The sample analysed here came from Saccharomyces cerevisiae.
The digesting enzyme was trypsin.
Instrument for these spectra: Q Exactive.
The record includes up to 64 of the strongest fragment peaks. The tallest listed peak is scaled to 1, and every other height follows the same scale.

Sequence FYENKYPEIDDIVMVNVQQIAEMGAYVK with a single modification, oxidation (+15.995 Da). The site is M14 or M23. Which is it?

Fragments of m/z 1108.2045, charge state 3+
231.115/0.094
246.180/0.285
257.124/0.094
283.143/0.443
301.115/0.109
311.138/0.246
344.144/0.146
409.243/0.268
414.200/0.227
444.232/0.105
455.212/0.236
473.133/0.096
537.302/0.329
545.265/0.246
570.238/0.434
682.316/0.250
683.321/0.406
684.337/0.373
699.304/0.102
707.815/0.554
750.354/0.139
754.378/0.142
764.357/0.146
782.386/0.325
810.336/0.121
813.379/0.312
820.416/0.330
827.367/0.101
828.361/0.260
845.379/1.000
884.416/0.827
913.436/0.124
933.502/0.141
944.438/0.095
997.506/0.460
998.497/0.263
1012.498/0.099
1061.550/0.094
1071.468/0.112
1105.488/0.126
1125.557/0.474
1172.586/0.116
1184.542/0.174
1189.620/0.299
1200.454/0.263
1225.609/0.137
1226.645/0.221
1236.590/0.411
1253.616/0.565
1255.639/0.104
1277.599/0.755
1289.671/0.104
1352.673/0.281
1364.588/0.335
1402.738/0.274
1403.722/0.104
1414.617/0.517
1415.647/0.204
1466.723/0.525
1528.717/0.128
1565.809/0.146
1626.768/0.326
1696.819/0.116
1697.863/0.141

FYENKYPEIDDIVMVNVQQIAEM[Oxidation]GAYVK, modified at M23. The observation of y8 at 884.416, y11 at 1253.616 and y13 at 1466.723 is consistent with M23 and inconsistent with M14.

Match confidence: very high
Fragment matches: 246.180 -> y2, 409.243 -> y3, 537.302 -> y5, 684.337 -> y6, 813.379 -> y7, 884.416 -> y8, 997.506 -> y9, 1125.557 -> y10, 1253.616 -> y11, 1352.673 -> y12, 1466.723 -> y13, 1565.809 -> y14, 1696.819 -> y15, 1012.498 -> y18(2+), 311.138 -> b2, 682.316 -> b5, 845.379 -> b6, 1071.468 -> b8, 1184.542 -> b9, 1414.617 -> b11, 707.815 -> b11(2+), 764.357 -> b12(2+), 1626.768 -> b13, 820.416 -> y8-CH4SO, 933.502 -> y9-CH4SO, 1189.620 -> y11-CH4SO, 1236.590 -> y11-NH3, 1402.738 -> y13-CH4SO, 827.367 -> b6-H2O, 828.361 -> b6-NH3, 699.304 -> b11-NH3(2+), 283.143 -> a2, 231.115 -> internal-VM, 257.124 -> internal-QQ, 344.144 -> internal-IDD, 455.212 -> internal-PEID, 570.238 -> internal-PEIDD, 683.321 -> internal-PEIDDI